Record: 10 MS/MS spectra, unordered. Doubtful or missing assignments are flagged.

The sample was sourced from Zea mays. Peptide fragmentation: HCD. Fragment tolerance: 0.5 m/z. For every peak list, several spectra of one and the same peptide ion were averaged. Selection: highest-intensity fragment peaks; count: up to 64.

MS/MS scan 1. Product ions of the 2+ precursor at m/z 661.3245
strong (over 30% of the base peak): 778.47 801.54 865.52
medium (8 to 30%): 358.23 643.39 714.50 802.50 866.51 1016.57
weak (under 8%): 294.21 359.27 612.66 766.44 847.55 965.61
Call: ELDVSTNM(ox)LQR, 0.90
Intensity explained: 52%
What each peak is:
865.52 y7
778.47 y6
866.51 y7 isotope
358.23 b3
847.55 y7-H2O
359.27 b3 isotope

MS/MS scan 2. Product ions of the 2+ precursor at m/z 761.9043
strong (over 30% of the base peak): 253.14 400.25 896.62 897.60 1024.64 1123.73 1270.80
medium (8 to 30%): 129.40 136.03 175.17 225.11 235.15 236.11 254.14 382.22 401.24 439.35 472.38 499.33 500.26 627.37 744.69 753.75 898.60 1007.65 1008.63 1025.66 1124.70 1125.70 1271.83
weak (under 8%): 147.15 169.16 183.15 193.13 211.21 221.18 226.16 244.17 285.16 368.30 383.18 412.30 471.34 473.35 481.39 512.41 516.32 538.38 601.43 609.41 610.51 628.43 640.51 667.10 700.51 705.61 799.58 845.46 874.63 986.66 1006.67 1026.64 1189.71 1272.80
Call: DHFVQPVVESPLR, 0.99
Intensity explained: 79%
What each peak is:
253.14 b2
896.62 y8
400.25 b3
897.60 y8 isotope
1123.73 y10
1024.64 y9
1270.80 y11
1124.70 y10 isotope
1025.66 y9 isotope
499.33 b4
1271.83 y11 isotope
401.24 b3 isotope
472.38 y4
627.37 b5
382.22 b3-H2O
1007.65 y9-NH3
236.11 b2-NH3
225.11 a2
500.26 b4 isotope
1008.63 y9-NH3 isotope
235.15 b2-H2O
175.17 y1
753.75 precursor-NH3++
628.43 b5 isotope
471.34 a4
412.30 b7++
609.41 b5-H2O
700.51 y6
473.35 y4 isotope
601.43 y5
799.58 y7
368.30 y3-NH3
1006.67 y9-H2O
481.39 b4-H2O

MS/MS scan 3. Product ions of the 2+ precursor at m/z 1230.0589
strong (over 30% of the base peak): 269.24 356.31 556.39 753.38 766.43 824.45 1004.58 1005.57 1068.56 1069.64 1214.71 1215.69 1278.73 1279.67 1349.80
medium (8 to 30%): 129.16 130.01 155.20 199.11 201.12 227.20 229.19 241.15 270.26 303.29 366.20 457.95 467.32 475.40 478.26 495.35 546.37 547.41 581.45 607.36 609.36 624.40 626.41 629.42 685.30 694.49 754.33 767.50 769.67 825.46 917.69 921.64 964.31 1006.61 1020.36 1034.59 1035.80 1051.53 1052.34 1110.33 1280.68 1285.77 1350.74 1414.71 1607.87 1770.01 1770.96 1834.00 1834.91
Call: DLEPGNPEEEAPIPFMM(ox)AGDGVK, 0.60 / DLEPGNPEEEAPIPFM(ox)MAGDGVK, 0.40
Too few site-determining ions to place the modification firmly.
What each peak is, assuming the first:
1068.56 y10
1278.73 y12
1069.64 y10 isotope
824.45 y8
1279.67 y12 isotope
1349.80 y13
1051.53 y10-NH3 or y20++
129.16 y1-H2O
495.35 b5-NH3
1350.74 y13 isotope
1834.00 y17
626.41 b6
546.37 y6
1607.87 y15
917.69 y17++
609.36 b6-NH3
825.46 y8 isotope
229.19 b2
303.29 y3
475.40 y5
201.12 a2
1834.91 y17 isotope

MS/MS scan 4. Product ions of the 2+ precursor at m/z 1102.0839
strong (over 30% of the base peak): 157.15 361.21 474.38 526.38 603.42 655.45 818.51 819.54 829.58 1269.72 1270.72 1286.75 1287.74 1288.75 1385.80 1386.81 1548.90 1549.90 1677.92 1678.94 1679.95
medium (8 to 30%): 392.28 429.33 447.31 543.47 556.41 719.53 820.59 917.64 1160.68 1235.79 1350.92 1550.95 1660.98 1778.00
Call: ALELVEYVQNSQLLELGER, 0.90
Intensity explained: 59%
What each peak is:
1286.75 y11
1386.81 y12 isotope
1385.80 y12
474.38 y4
603.42 y5
361.21 y3
1677.92 y14
1548.90 y13
157.15 a2 or y1-H2O
1269.72 y11-NH3
526.38 b5
1270.72 y11-NH3 isotope
829.58 y7
655.45 b6
818.51 b7
917.64 b8
1660.98 y14-NH3

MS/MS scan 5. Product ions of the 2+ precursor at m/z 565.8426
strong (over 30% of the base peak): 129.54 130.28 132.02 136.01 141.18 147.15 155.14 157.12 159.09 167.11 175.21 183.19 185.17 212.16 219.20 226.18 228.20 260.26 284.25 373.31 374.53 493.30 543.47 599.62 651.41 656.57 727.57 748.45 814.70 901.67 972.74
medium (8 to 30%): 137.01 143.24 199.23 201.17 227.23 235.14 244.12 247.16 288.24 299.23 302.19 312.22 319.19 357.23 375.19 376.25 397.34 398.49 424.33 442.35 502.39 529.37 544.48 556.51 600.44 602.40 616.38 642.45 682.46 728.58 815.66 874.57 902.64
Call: ASASSALGILIK, 0.99
Intensity explained: 36%
What each peak is:
901.67 y9
159.09 b2
814.70 y8
543.47 y5
656.57 y6
147.15 y1
373.31 y3
727.57 y7
212.16 b3-H2O
972.74 y10
141.18 b2-H2O
260.26 y2
902.64 y9 isotope
815.66 y8 isotope
299.23 b4-H2O
728.58 y7 isotope
544.48 y5 isotope

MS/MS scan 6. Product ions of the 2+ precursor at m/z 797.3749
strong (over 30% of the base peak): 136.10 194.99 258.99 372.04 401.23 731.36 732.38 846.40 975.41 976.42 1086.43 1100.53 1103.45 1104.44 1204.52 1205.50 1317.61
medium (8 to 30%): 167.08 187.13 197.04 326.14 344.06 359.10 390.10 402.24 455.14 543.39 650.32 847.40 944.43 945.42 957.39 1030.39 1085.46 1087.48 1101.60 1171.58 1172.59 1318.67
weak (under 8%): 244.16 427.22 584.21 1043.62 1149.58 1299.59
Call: EM(ox)LTQEDGSADLIR, 0.99
Intensity explained: 71%
What each peak is:
975.41 y9
731.36 y7
258.99 b2-H2O
846.40 y8
1204.52 y11
1103.45 y10
976.42 y9 isotope
401.23 y3
1205.50 y11 isotope
1317.61 y12
1104.44 y10 isotope
1086.43 y10-NH3
372.04 b3-H2O
732.38 y7 isotope
847.40 y8 isotope
1318.67 y12 isotope
390.10 b3
650.32 y12-H2O++
1087.48 y10-NH3 isotope
957.39 y9-H2O
1085.46 y10-H2O
543.39 y10-H2O++
402.24 y3 isotope
1299.59 y12-H2O

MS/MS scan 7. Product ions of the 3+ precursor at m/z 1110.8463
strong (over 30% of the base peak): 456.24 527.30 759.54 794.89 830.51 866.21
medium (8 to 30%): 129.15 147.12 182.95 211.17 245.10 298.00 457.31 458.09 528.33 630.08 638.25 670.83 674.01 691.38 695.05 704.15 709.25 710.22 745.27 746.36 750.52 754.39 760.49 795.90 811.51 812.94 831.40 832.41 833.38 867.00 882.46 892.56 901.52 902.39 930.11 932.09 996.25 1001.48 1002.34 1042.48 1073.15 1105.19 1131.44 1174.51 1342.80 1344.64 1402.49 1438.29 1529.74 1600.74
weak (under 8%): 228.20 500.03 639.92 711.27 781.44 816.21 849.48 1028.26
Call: (ac)-AEPAEHRPAEEEEAAAAGEDEDTGAQ(deam)VAPIVK, 0.90
Intensity explained: 59%
What each peak is:
830.51 b15++
794.89 b14++
759.54 b13++
456.24 y4
866.21 b16++
527.30 y5
901.52 b17++
1402.49 b27++
457.31 y4 isotope
695.05 b12++
833.38 b7
1105.19 precursor-H2O+++
892.56 b17-H2O++
1001.48 b9
1438.29 b28++
930.11 b18++
1529.74 y15
528.33 y5 isotope
1073.15 y31+++
129.15 y1-H2O
147.12 y1
1002.34 b9 isotope
1600.74 y16
228.20 y2-H2O
1028.26 y21-NH3++
816.21 b7-NH3

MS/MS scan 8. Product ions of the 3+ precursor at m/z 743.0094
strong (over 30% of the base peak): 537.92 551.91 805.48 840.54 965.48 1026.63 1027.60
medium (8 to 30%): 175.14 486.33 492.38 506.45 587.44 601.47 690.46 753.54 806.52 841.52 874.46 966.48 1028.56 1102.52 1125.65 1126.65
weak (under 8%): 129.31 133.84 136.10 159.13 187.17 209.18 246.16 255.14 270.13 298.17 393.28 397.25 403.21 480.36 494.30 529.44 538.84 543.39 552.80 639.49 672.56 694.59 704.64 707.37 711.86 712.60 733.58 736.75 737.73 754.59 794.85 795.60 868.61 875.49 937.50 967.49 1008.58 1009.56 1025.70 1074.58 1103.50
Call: DRVDGFDC(cam)HVWSNFVFAR, 0.99
Intensity explained: 72%
What each peak is:
1026.63 y8
965.48 b8
805.48 b7
1027.60 y8 isotope
551.91 b9++
840.54 y7
1125.65 y9
966.48 b8 isotope
806.52 b7 isotope
1126.65 y9 isotope
486.33 b4
841.52 y7 isotope
753.54 y6
601.47 b10++
175.14 y1
492.38 y4
1102.52 b9
690.46 b6
639.49 y5
159.13 imm W
1009.56 y8-NH3
393.28 y3
937.50 a8
754.59 y6 isotope
694.59 b11++
1103.50 b9 isotope
868.61 b14++
543.39 b5
711.86 y11++
794.85 b13++
246.16 y2
1008.58 y8-H2O

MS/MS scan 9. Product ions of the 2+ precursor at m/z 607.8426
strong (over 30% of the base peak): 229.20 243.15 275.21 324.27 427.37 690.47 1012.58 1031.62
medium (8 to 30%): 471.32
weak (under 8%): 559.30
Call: ALELVEWVQK, 0.60
What each peak is:
275.21 y2
427.37 b4

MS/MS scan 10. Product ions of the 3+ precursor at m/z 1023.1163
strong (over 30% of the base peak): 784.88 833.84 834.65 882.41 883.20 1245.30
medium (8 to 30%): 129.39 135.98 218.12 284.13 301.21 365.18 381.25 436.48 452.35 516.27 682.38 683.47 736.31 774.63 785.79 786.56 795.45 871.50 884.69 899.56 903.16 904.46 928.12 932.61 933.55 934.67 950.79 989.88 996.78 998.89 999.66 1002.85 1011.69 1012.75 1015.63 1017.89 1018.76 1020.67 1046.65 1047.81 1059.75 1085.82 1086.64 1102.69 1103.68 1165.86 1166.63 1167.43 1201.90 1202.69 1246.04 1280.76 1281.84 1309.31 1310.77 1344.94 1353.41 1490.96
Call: C(cam)GM(ox)SGASAC(cam)SSPASHLSWDGIHLTEAAYK, 0.90
Intensity explained: 17%
What each peak is:
365.18 b3
452.35 y4
1102.69 y10
998.89 y18++
218.12 b2
1165.86 y21++
932.61 y8
1085.82 y20++
795.45 y7
682.38 y6
381.25 y3
1490.96 y13
1059.75 b21-H2O++